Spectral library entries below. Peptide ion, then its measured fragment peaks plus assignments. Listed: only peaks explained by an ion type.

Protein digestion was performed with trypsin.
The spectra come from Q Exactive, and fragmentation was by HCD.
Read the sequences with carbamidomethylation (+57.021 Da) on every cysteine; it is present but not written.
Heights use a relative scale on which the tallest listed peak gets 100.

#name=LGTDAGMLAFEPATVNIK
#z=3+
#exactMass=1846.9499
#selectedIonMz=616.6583
mass/charge | Height [%] | assignment
----- | ----- | -----
141.1023 | 6 | int PA-28
169.0972 | 7 | int PA
191.1179 | 6 | int AF-28
219.1130 | 5 | int AF
249.1230 | 6 | int FE-28
277.1183 | 17 | int FE
362.7198 | 6 | y7-18^2+
371.7263 | 45 | y7^2+
374.2397 | 14 | y3
473.3087 | 10 | y4
483.2558 | 10 | int PATVN
574.3557 | 19 | y5
596.3401 | 10 | int PATVNI
628.2745 | 12 | b7-18
645.3929 | 17 | y6
646.2877 | 14 | b7
725.4244 | 4 | y7-17
741.3597 | 8 | b8-18
742.4467 | 100 | y7
759.3713 | 10 | b8
812.3970 | 17 | b9-18
830.4069 | 12 | b9
853.4754 | 6 | y8-18
871.4892 | 9 | y8
959.4705 | 4 | b10-18
1018.5565 | 8 | y9
1089.5886 | 4 | y10
END
How sure: near certain

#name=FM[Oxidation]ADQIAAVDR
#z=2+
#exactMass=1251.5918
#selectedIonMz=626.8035
mass/charge | Height [%] | assignment
----- | ----- | -----
101.0714 | 32 | Imm-Q
120.0809 | 100 | Imm-F
175.1189 | 78 | y1
295.1108 | 56 | b2
460.2527 | 25 | y4
531.2891 | 55 | y5
594.8044 | 31 | prec-64^2+
644.3750 | 23 | y6
772.4309 | 30 | y7
887.4583 | 33 | y8
958.4941 | 99 | y9
END
How sure: near certain